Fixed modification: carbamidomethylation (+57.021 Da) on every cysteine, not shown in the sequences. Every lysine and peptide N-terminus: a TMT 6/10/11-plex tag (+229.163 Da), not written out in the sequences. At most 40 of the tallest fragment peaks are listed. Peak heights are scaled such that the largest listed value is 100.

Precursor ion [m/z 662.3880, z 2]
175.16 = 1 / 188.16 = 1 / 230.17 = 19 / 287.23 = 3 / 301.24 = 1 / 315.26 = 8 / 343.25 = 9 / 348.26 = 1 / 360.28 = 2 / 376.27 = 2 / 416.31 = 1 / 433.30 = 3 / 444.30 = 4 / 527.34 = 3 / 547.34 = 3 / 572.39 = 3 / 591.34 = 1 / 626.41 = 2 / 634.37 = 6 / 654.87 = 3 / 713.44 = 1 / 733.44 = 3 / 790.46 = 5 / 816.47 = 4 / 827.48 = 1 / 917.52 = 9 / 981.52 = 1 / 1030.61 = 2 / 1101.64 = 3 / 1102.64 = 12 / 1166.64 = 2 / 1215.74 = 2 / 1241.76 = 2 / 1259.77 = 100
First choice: ITM[Oxidation]VSNGK 99%
Chemical formula: C51[13C]8H104N12[15N]2O17S
Monoisotopic mass: 1322.7634 Da
Precursor error: -1.4 ppm
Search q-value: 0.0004
Organism: Nematostella vectensis
Precursor neutral mass: 1322.761 Da
Order not fixed by the main ion series: none
Peak identities:
376.27,y1
433.30,y2
547.34,y3
634.37,y4
733.44,y5
981.52,y7
343.25,b1
444.30,b2
591.34,b3
816.47,y6-CH4SO
917.52,y7-CH4SO
527.34,b3-CH4SO
626.41,b4-CH4SO
713.44,b5-CH4SO
827.48,b6-CH4SO
315.26,a1
416.31,a2
230.17,tag ion

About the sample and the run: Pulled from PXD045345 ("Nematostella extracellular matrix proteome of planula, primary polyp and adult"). Derived from Nematostella vectensis. Experimental condition: material: decellularized mesoglea (extracellular matrix). Digestion was done with trypsin. The mass spectrometer used for acquisition was Q Exactive.